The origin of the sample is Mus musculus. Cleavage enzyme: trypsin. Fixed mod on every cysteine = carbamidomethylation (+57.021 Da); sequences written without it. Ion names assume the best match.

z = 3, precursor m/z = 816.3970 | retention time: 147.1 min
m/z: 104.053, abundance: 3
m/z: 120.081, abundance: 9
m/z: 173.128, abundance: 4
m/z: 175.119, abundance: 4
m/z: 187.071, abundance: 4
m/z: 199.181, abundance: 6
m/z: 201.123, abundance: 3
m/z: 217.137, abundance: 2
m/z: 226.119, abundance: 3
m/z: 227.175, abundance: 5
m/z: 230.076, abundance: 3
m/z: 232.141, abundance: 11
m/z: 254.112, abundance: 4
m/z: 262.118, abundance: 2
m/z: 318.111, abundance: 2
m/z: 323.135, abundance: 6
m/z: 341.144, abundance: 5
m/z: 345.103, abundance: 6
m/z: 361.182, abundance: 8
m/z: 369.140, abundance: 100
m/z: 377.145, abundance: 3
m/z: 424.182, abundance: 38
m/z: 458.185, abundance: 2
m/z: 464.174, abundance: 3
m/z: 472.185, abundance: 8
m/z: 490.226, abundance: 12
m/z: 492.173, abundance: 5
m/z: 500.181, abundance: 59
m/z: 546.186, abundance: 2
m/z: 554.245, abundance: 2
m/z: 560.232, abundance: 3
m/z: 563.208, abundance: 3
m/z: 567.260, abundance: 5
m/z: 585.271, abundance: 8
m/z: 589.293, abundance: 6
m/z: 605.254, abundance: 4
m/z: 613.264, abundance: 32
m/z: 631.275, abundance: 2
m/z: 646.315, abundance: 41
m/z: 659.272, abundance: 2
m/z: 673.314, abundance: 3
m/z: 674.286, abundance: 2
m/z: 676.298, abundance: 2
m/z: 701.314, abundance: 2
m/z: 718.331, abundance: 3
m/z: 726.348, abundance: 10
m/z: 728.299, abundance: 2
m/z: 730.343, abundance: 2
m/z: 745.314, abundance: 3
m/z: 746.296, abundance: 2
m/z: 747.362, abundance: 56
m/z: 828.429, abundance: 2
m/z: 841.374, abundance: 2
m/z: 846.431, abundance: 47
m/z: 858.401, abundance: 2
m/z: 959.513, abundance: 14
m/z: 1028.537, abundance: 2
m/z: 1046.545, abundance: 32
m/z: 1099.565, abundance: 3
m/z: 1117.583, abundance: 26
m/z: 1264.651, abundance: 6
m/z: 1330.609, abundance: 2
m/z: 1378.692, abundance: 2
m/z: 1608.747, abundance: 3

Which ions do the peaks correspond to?
175.119 y1
232.141 y2
361.182 y3
490.226 y4
589.293 y5
646.315 y6
747.362 y7
846.431 y8
959.513 y9
1046.545 y10
1117.583 y11
1264.651 y12
1378.692 y13
1608.747 y15
254.112 b3
369.140 b4
500.181 b5
613.264 b6
726.348 b7
1330.609 b12
1028.537 y10-H2O
1099.565 y11-H2O
226.119 a3
341.144 a4
472.185 a5
585.271 a6
173.128 int(SI-CO)
187.071 int(AD)
199.181 int(IL-CO)
201.123 int(SI)
227.175 int(IL)
230.076 int(DN)
262.118 int(NF)
318.111 int(ADM)
345.103 int(DDN)
377.145 int(DNF)
458.185 int(LDDN)
492.173 int(DDNF)
104.053 imm. M
120.081 imm. F

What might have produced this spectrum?
(-17.03)-QAADMILLDDNFASIVTGVEEGR
Chance of being right: 99%

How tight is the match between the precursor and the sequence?
Against the calculated m/z of 816.3968, the error is +0.2 ppm.